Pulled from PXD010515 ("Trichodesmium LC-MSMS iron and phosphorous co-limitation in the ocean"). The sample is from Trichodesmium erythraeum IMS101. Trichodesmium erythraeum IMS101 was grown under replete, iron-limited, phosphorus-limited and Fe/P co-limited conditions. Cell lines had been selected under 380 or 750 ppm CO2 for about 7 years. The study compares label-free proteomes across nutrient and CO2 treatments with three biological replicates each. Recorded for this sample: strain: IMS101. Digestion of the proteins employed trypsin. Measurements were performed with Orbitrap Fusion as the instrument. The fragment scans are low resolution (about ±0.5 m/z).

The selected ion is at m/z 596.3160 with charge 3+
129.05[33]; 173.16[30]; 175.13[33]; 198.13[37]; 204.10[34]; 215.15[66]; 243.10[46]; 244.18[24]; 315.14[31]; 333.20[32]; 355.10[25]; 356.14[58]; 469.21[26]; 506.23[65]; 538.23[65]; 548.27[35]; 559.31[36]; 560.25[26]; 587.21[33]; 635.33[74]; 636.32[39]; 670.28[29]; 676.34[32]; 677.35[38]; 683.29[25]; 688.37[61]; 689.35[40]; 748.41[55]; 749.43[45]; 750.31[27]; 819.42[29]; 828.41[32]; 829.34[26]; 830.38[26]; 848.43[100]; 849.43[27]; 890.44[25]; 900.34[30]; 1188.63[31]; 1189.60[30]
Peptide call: ELVEKPANSALELMSR
Assignment confidence: firm
Runners-up: none found
Modifications: none; Molecular formula: C76H131N21O26S; Error: -1.9 ppm; Matched intensity: 28%; Backbone bonds with an ion: 7 of 15; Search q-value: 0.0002; Protein: Serine phosphatase (Tery_5014, Q10UZ8); Position in protein: 418-433; Taxon: Trichodesmium erythraeum
Assigned peaks: y1 = 175.13, a2 = 215.15, b2 = 243.10, y4 = 506.23, y5 = 635.33, y5 isotope = 636.32, y6 = 748.41, y7 = 819.42, y11 = 1188.63